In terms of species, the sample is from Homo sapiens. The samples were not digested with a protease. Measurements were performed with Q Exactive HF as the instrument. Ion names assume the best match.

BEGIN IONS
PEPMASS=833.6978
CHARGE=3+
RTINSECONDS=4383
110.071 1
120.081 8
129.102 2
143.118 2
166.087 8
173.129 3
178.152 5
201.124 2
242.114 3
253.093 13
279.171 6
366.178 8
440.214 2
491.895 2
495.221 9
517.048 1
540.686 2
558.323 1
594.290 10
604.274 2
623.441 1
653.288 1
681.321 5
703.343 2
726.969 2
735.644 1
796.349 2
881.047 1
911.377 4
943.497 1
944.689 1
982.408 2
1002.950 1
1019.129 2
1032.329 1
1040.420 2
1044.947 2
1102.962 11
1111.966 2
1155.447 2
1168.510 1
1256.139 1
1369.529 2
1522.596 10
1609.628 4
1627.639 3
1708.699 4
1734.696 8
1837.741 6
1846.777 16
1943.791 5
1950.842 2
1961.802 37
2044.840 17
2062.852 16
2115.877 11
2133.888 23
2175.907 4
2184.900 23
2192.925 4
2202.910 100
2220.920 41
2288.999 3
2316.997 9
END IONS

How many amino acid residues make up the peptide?
Residues: 22.

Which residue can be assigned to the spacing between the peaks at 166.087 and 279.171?
The two peaks differ by 113.084; this matches leucine or isoleucine (L/I), residue mass 113.084.

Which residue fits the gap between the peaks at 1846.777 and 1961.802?
Peak-to-peak difference 115.025; matches aspartate (D), residue mass 115.027.

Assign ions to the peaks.
immonium H 110.07, immonium F 120.08, y1 166.09, internal SL-CO 173.13, internal SL 201.12, b2 253.09, y2 279.17, b3 366.18, internal PNID 440.21, b4 495.22, b5 594.29, b6 681.32, b7 796.35, b8 911.38, b9 1040.42, b10 1155.45, b13 1522.60, b16 1846.78, b17-H2O 1943.79, b17 1961.80, b18-H2O 2044.84, b18 2062.85, b19-H2O 2115.88, b19 2133.89, a20 2192.93, b20-H2O 2202.91, b20 2220.92, b21-NH3 2317.00

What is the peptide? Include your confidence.
DHIEVSDDEDETHPNIDTASLF (prob. 99%)

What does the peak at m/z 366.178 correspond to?
m/z 366.178: b3, the first 3 residues (DHI), charge 1+.

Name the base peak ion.
mz=2202.910; ion=b20-H2O; description=the first 20 residues (DHIEVSDDEDETHPNIDTAS), charge 1+ after loss of water

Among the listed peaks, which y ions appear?
y1 and y2.

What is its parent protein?
Hsp90 co-chaperone Cdc37 (CDC37, Q16543), residues 8 to 29.